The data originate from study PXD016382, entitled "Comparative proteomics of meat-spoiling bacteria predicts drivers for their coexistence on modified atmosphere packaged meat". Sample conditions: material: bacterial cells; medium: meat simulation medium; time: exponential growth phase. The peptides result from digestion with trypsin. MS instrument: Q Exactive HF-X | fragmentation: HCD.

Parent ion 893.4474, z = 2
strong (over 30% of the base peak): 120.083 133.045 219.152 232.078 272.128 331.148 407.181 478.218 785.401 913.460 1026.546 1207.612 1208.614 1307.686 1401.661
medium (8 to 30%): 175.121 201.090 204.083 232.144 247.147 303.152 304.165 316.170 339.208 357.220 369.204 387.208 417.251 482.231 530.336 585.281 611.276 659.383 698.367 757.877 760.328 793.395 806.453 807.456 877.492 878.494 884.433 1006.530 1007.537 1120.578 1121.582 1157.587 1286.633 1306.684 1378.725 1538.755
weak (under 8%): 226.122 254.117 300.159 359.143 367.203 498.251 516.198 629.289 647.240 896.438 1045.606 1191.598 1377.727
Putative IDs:
#1 EAAIDEMIQSLSEHGR (very likely, 90%)
Chemical formula: C73H120N22O28S
Calculated mass: 1784.8363 Da
Mass error: +24.6 ppm
Share of listed intensity explained: 35%
Backbone bonds with an ion: 14 of 15
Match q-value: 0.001
Order not shown by the fragments: E1-A2
Marked peaks: 913.46 y8; 272.13 b3; 785.40 y7; 1026.55 y9; 1401.66 y12; 585.28 y5; 175.12 y1; 1157.59 y10; 369.20 y3; 884.43 p-H2O(2+); 232.14 y2; 760.33 b7; 1286.63 y11; 611.28 b6-H2O; 201.09 b2; 698.37 y6; 793.40 y14(2+); 757.88 y13(2+); 482.23 b5-H2O; 498.25 y4; 254.12 b3-H2O; 629.29 b6; 300.16 internal AID; 367.20 b4-H2O; 896.44 y8-NH3